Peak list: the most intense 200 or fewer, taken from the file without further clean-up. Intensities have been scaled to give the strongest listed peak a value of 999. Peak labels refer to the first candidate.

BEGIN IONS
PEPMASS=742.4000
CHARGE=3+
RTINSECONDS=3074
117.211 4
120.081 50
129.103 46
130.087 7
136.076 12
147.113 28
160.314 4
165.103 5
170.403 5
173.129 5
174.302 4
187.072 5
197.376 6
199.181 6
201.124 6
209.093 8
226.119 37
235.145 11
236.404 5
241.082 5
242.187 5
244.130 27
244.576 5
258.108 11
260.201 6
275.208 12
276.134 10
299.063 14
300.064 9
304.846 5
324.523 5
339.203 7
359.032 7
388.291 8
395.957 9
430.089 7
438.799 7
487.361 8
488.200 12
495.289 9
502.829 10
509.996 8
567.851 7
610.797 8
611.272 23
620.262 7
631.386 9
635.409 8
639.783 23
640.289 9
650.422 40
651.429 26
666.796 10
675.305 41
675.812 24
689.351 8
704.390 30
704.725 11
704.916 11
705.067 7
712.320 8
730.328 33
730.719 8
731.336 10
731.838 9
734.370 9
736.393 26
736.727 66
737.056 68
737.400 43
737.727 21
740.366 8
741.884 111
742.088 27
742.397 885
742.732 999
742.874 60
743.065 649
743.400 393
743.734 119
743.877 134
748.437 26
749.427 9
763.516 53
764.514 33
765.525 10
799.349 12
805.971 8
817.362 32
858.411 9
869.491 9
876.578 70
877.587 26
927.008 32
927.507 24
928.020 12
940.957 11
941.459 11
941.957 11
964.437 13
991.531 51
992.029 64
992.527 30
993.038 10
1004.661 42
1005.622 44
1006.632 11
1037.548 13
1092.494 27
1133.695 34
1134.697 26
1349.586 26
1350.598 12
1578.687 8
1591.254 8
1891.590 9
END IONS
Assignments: 147.113 = y1+ +K | 275.208 = y2+ +K | 388.291 = y3+ +I | 487.361 = y4+ +V | 650.422 = y5+ +Y | 763.516 = y6+ +I | 876.578 = y7+ +I | 438.799 = y7++ | 1004.661 = y9+ +GA | 502.829 = y9++ | 1133.695 = y10+ +E | 631.386 = y11++ +Q | 704.916 = y12++ +F | 748.437 = y13++ +S | 869.491 = y15++ +EL | 927.008 = y16++ +D | 991.531 = y17++ +E | 244.130 = b2+ +DK | 488.200 = b4+ +ED | 730.328 = b6+ +EL | 817.362 = b7+ +S | 964.437 = b8+ +F | 1092.494 = b9+ +Q | 611.272 = b10++ +E | 639.783 = b11++ +G | 1349.586 = b12+ +A | 675.305 = b12++ | 129.103 = y1-H2O+ | 130.087 = y1-NH3+ | 226.119 = b2-H2O+ | 712.320 = b6-H2O+ | 799.349 = b7-H2O+ | 666.796 = b12-NH3++ | 736.393 = parent-H2O+++ | 736.727 = parent-NH3+++ | 742.397 = parent+++ | 173.129 = internal-LS-CO | 187.072 = internal-EG | 201.124 = internal-LS | 242.187 = internal-IK | 258.108 = internal-QE | 276.134 = internal-FQ | 120.081 = immonium F | 136.076 = immonium Y | 640.289 = b11++ iso1 | 651.429 = y5+ iso1 | 675.812 = b12++ iso1 | 731.336 = b6+ iso1 | 737.056 = parent-NH3+++ iso1 | 742.732 = parent+++ iso1 | 743.065 = parent+++ iso2 | 743.400 = parent+++ iso3 | 764.514 = y6+ iso1 | 877.587 = y7+ iso1 | 927.507 = y16++ iso1 | 992.029 = y17++ iso1 | 992.527 = y17++ iso2 | 993.038 = y17++ iso3 | 1134.697 = y10+ iso1 | 1350.598 = b12+ iso1
Putative peptide: DKEDELSFQEGAIIYVIKK
Estimated probability: 99%
Elemental formula: C101H161N23O33 | Monoisotopic mass: 2224.1627 Da | Precursor mass error: +6.9 ppm | Intensity explained: 82% | Bond coverage: 16 of 18 | Protein's organism: Homo sapiens | Order not fixed by the main ion series: D1-K2, E5-L6

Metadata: The biological material was derived from Homo sapiens. Proteins were digested with trypsin. Fragmentation = HCD.